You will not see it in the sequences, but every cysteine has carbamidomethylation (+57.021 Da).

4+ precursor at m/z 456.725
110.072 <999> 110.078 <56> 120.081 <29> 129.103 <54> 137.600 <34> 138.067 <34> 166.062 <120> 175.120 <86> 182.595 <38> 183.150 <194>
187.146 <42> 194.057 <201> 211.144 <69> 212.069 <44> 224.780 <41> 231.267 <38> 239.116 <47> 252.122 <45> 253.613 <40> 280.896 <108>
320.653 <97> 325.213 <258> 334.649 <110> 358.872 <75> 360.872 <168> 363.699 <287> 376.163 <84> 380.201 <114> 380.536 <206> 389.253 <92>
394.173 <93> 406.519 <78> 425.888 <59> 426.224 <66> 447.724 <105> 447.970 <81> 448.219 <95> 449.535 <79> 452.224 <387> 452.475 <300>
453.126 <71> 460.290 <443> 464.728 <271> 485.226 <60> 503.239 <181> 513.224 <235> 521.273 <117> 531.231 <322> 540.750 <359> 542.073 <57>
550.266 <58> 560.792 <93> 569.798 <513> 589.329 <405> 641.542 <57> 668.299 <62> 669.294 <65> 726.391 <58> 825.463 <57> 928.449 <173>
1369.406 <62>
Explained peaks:
H immonium: 110.072
y1: 175.120
int. PI-CO: 183.150
int. PI: 211.144
int. TH: 239.116
y6++: 363.699
y10+++: 380.201
y3: 389.253
y11+++: 425.888
y11+++ M+1: 426.224
prec-H2O++++: 452.224
prec-H2O++++ M+1: 452.475
y4: 460.290
y8++: 464.728
y9++: 521.273
int. PISDH: 550.266
y10-H2O++: 560.792
y10++: 569.798
y5: 589.329
y6: 726.391
y8: 928.449
Peptide call: [+42.0106]-HMTHHPISDHEATLR
Confidence: good
Theoretical neutral mass: 1822.8533 Da | Share of listed intensity explained: 54% | Precursor neutral mass: 1822.871 Da | Residues the ladder does not order: H1-H4, S8-D9, T13-L14

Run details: The sample material stems from Homo sapiens. Spectra were acquired by HCD fragmentation.